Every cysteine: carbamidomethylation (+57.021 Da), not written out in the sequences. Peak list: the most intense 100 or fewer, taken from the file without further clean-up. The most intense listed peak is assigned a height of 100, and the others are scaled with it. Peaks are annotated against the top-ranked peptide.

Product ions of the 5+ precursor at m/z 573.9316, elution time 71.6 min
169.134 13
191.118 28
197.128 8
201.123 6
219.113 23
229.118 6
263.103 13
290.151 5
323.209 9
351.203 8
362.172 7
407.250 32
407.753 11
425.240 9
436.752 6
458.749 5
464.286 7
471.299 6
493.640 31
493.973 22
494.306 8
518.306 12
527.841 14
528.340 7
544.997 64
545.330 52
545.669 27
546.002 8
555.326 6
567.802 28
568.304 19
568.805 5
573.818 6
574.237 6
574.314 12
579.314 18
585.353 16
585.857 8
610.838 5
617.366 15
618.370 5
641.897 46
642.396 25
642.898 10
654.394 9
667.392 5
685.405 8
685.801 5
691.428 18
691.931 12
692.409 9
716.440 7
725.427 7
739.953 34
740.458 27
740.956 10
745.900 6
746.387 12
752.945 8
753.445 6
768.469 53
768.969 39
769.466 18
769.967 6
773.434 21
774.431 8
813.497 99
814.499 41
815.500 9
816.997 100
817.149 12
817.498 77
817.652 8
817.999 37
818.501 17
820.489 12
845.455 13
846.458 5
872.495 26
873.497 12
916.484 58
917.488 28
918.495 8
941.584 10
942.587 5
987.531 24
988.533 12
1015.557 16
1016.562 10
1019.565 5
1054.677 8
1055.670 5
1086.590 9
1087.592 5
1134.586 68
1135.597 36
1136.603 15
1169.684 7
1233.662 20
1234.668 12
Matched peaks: 816.997 is y(15)++, 813.497 is y(7)+, 817.498 is y(15)++ isotope, 1134.586 is b(10)+, 544.997 is y(15)+++, 768.469 is y(14)++, 545.330 is y(15)+++ isotope, 641.897 is y(11)++, 814.499 is y(7)+ isotope, 768.969 is y(14)++ isotope, 817.999 is y(15)++ 2nd isotope, 1135.597 is b(10)+ isotope, 739.953 is y(13)++, 407.250 is y(7)++, 493.640 is y(13)+++, 567.802 is b(10)++, 191.118 is a(2)+, 740.458 is y(13)++ isotope, 545.669 is y(15)+++ 2nd isotope, 872.495 is b(8)+, 642.396 is y(11)++ isotope, 219.113 is b(2)+, 493.973 is y(13)+++ isotope, 773.434 is b(7)+, 1233.662 is b(11)+, 568.304 is b(10)++ isotope, 769.466 is y(14)++ 2nd isotope, 691.428 is y(12)++, 579.314 is internal PGPVLD, 818.501 is y(15)++ 3rd isotope, 585.353 is y(10)++, 1136.603 is b(10)+ 2nd isotope, 617.366 is y(5)+, 527.841 is y(9)++, 263.103 is internal FD, 169.134 is internal VP-CO, 518.306 is y(4)+, 873.497 is b(8)+ isotope, 1234.668 is b(11)+ isotope, 691.931 is y(12)++ isotope, 407.753 is y(7)++ isotope, 740.956 is y(13)++ 2nd isotope, 941.584 is y(8)+, 642.898 is y(11)++ 2nd isotope, 815.500 is y(7)+ 2nd isotope, 425.240 is internal PVLD, 546.002 is y(15)+++ 3rd isotope, 197.128 is internal VP, 585.857 is y(10)++ isotope, 1054.677 is y(9)+, 774.431 is b(7)+ isotope, 494.306 is y(13)+++ 2nd isotope, 351.203 is internal VPGP, 528.340 is y(9)++ isotope, 464.286 is internal PGPVL, 1169.684 is y(10)+, 362.172 is internal VFD, 716.440 is y(6)+, 471.299 is y(8)++, 201.123 is internal VT, 436.752 is b(8)++, 769.967 is y(14)++ 3rd isotope, 229.118 is internal VE, 568.805 is b(10)++ 2nd isotope, 290.151 is b(3)+, 667.392 is internal PVVTNR, 1019.565 is b(9)+, 942.587 is y(8)+ isotope, 618.370 is y(5)+ isotope
Top hit: FAAVRVEVFDVPGPVLDLKPVVTNRK
How sure: secure, 99%
Mods: none; Elemental formula: C133H217N35O35; Monoisotopic mass: 2864.6276 Da; Backbone bonds with an ion: 18 of 25; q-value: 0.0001; Protein's organism: Mus musculus; Measured neutral mass: 2864.622 Da; Stretches of unproven order: F1-A2, V4-E7, T23-K26

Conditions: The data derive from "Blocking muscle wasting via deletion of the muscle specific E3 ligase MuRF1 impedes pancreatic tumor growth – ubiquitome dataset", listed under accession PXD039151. Sample source (organism): Mus musculus. The sample: material: tibialis anterior muscle (pooled); extract: diGly (K-ε-GG) ubiquitin remnant peptide enrichment. Enzyme used for proteolysis: trypsin. These are HCD spectra acquired on Orbitrap Fusion Lumos.